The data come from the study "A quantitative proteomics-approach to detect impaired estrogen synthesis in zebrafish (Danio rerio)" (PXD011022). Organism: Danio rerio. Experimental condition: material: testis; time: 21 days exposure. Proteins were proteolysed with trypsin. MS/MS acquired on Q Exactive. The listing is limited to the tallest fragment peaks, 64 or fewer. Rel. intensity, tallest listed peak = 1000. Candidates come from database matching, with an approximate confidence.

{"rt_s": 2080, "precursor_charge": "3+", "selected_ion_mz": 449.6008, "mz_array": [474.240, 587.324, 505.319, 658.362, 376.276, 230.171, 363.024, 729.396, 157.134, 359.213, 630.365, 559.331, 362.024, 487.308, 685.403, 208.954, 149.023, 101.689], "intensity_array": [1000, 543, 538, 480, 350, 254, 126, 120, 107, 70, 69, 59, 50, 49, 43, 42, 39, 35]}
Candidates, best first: {"[TMT6plex]-EDLAALEK[TMT6plex]": 0.99}
Chemical formula: C54[13C]8H105N11[15N]2O19
Error: -3.9 ppm
Share of listed intensity explained: 89%
Cleavages seen: 7 of 7
Peak assignments: 230.171 whole tag | 359.213 b1 | 376.276 y1 | 474.240 b2 | 487.308 y2-18 | 505.319 y2 | 559.331 a3 | 587.324 b3 | 630.365 a4 | 658.362 b4 | 729.396 b5